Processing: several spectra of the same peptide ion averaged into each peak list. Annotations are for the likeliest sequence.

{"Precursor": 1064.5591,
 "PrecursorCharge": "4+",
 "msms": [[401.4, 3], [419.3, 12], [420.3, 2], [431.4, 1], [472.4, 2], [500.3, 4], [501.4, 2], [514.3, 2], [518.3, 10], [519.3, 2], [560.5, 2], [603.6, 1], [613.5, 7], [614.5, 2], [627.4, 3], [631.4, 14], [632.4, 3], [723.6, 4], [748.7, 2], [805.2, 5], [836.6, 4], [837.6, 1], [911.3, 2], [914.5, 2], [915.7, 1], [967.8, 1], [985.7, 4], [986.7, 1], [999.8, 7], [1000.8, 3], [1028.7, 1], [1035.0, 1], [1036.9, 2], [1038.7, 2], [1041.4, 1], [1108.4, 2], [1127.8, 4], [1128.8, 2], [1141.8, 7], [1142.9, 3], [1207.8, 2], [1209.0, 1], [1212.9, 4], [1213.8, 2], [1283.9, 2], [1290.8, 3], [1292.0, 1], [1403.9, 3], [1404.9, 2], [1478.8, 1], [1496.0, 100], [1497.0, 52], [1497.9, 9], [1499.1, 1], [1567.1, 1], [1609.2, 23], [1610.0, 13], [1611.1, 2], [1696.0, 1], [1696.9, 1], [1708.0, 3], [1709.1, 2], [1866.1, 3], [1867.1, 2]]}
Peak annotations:
  723.6 y6
  836.6 y7 +I
  999.8 y8 +Y
  1141.8 y10 +AA
  1212.9 y11 +A
  1496.0 y14 +PDA
  1609.2 y15 +I
  805.2 y15(2+)
  1708.0 y16 +V
  911.3 y17(2+) +L
  1290.8 b12-H2O
  1403.9 b13-H2O
  837.6 y7 isotope
  1000.8 y8 isotope
  1142.9 y10 isotope
  1213.8 y11 isotope
  1292.0 b12-H2O isotope
  1404.9 b13-H2O isotope
  1497.0 y14 isotope
  1610.0 y15 isotope
  1709.1 y16 isotope
Plausible peptides: {"[+42.0106]-STTVPEVHSKSIIDRERRDWLVIPDAAAAYIYEAVNK": "80%", "STTVPEVHSK[+42.0106]SIIDRERRDWLVIPDAAAAYIYEAVNK": "10%"}
The fragments leave the site open.
Protein: Apovitellenin-1 (P02659) | Residues: 16-52 | Taxon: Gallus gallus

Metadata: Organism of origin: Gallus gallus. For these spectra the fragmentation method was CID. Expect fragment mass errors of up to 0.5 m/z.